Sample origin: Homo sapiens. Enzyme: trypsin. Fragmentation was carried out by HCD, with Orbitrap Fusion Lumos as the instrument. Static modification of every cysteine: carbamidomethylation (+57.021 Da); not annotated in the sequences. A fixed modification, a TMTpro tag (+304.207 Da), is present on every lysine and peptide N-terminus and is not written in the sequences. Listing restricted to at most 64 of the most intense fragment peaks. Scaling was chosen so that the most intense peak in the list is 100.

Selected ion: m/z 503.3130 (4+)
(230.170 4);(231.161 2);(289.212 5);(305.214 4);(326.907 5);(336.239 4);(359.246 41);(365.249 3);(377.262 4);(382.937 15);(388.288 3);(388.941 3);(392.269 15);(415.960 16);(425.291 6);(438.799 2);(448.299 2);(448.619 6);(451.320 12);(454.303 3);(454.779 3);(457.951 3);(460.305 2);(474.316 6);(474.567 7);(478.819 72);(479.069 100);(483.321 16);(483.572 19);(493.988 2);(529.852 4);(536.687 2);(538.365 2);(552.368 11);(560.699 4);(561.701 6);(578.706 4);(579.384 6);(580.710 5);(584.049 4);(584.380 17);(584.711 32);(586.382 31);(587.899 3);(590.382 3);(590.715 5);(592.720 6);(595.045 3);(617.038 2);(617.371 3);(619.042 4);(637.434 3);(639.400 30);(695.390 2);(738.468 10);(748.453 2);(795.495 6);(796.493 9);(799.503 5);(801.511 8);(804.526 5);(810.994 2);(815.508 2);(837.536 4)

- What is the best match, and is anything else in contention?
  1. RKIS(ph)VVSTK (confidence 99%)

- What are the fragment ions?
  479.069: precursor-H3PO4 4+ 13C; 478.819: precursor-H3PO4 4+; 639.400: y3; 451.320: y1; 552.368: y2; 738.468: y4; 837.536: y5; 336.239: b3 3+; 305.214: intact tag; 637.434: b6-H3PO4 2+; 587.899: b5-H3PO4 2+; 457.951: b6 3+; 538.365: b4-H3PO4 2+; 438.799: b2-NH3 2+; 231.161: b1 2+

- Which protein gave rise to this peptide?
  Isoform 4 of Apoptotic chromatin condensation inducer in the nucleus (ACIN1, Q9UKV3-5), residues 822 to 830.

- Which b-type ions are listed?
  b1, b3 and b6.